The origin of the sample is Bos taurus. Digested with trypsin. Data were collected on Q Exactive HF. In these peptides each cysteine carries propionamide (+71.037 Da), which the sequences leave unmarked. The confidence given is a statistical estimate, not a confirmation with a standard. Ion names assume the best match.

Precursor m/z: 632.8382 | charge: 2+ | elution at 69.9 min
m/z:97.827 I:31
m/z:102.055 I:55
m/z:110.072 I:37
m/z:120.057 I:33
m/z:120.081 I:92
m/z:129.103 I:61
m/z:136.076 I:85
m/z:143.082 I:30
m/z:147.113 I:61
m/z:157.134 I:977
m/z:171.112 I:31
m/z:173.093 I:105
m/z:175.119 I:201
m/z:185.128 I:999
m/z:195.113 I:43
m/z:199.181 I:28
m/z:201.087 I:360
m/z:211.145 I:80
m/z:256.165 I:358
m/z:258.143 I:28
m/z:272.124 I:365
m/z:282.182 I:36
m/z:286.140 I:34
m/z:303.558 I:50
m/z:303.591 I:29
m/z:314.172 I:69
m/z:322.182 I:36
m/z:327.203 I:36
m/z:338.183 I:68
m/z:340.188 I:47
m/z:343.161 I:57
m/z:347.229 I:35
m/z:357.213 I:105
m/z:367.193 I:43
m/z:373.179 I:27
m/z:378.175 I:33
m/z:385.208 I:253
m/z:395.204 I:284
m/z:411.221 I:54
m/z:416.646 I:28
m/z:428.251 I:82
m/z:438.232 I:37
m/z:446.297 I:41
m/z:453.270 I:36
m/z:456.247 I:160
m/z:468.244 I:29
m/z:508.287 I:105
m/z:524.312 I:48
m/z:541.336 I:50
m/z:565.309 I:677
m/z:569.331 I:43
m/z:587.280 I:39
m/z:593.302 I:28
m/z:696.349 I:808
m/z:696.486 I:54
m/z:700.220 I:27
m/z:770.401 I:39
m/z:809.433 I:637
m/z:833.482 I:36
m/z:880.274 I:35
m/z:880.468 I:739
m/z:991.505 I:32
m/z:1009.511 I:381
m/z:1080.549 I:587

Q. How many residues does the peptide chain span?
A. Length: 12 residues.

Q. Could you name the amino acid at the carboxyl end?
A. Arginine [R].

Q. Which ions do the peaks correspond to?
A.
185.128 → b2+
157.134 → a2+
696.349 → y6+
880.468 → y8+
565.309 → y5+
809.433 → y7+
1080.549 → y10+
1009.511 → y9+
272.124 → internal AEA
201.087 → internal AE
256.165 → b3+
395.204 → y3+
385.208 → b4+
175.119 → y1+
456.247 → b5+
173.093 → internal AE-CO
508.287 → y4+
357.213 → a4+
136.076 → imm Y
428.251 → a5+
314.172 → internal LAE
338.183 → y2+
102.055 → imm E
541.336 → a6+
367.193 → b4-H2O+
569.331 → b6+
438.232 → b5-H2O+
378.175 → y3-NH3+
991.505 → y9-H2O+
171.112 → internal GL

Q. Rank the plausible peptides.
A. ALAEALMGLGYR - 0.99

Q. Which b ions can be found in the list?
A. b2, b3, b4, b5 and b6.

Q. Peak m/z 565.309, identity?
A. The peak at m/z 565.309 is the ion y5+, which here means the last 5 residues (GLGYR), charge 1+.

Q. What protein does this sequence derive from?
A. Serine hydroxymethyltransferase, cytosolic (SHMT1, Q5E9P9), residues 337 to 348.

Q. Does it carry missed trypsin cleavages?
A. No.